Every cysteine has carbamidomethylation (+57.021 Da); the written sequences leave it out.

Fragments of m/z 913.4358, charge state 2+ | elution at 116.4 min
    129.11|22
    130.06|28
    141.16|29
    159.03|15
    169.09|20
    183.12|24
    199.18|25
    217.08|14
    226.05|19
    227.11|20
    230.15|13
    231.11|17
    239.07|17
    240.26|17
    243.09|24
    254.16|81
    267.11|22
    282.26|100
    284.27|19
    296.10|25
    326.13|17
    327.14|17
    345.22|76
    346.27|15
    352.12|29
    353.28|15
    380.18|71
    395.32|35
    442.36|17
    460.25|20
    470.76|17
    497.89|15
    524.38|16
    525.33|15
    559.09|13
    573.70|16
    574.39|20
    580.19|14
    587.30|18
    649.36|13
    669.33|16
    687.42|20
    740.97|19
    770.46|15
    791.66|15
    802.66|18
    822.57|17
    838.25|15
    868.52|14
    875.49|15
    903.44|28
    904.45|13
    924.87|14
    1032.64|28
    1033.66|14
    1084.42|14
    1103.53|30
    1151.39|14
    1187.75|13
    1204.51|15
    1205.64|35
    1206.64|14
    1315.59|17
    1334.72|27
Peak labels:
* 345.22 = y(3)+
* 460.25 = y(4)+
* 574.39 = y(5)+
* 687.42 = y(6)+
* 903.44 = y(8)+
* 1032.64 = y(9)+
* 1103.53 = y(10)+
* 1204.51 = y(11)+
* 267.11 = b(2)+
* 380.18 = b(3)+
* 129.11 = y(1)-H2O+
* 130.06 = y(1)-NH3+
* 230.15 = y(2)-H2O+
* 231.11 = y(2)-NH3+
* 669.33 = y(6)-H2O+
* 1315.59 = y(12)-H2O+
* 169.09 = b(2)-H3PO4+
* 282.26 = b(3)-H3PO4+
* 395.32 = b(4)-H3PO4+
* 524.38 = b(5)-H3PO4+
* 239.07 = a(2)+
* 352.12 = a(3)+
* 1033.66 = y(9)+ iso1
ID: S(ph)VILETAETDLNDPTK (very high)
Mods: phosphorylation on S1; Calculated mass: 1824.8394 Da; Share of listed intensity explained: 46%; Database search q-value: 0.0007

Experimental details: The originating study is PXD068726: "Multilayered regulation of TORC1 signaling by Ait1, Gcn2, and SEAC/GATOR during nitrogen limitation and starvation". The specimen is from Saccharomyces cerevisiae. Enzymatic digestion was performed using trypsin. Instrument of acquisition: Orbitrap Fusion Lumos. Fragment masses are of low resolution, good to about 0.5 m/z.